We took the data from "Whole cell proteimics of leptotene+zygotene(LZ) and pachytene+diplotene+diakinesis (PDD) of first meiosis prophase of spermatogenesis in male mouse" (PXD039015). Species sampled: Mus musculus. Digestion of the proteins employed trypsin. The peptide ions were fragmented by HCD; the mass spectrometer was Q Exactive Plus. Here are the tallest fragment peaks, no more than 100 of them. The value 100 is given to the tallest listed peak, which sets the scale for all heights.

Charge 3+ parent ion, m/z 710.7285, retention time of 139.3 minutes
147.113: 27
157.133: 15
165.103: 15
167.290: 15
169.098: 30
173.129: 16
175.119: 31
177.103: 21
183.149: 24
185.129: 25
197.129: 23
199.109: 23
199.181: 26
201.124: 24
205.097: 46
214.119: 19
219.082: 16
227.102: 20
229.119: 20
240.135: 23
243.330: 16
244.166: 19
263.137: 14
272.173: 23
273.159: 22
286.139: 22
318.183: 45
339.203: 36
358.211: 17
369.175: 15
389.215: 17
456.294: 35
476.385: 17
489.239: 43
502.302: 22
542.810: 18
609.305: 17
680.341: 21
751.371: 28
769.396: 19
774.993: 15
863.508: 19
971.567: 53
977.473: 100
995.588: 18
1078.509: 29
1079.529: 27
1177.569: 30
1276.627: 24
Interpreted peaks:
y1: 175.119
a2: 177.103
b2: 205.097
int AAA: 214.119
int PAA: 240.135
b3: 318.183
int PAAV: 339.203
int PEAA: 369.175
y9^2: 489.239
b5: 502.302
y5: 609.305
y6: 680.341
y7: 751.371
y9: 977.473
y10: 1078.509
y11: 1177.569
Peptide candidates:
#1 GFLLALPAAVVTPEAAAEAYR [high, 99%]
PTMs: none; Elemental formula: C99H156N24O28; Theoretical neutral mass: 2129.1521 Da; Mass error: +5.4 ppm; Species: Mus musculus; Observed mass: 2129.164 Da; Stretches of unproven order: G1-F2, L4-A5, L6-V10, P13-E14, A17-Y20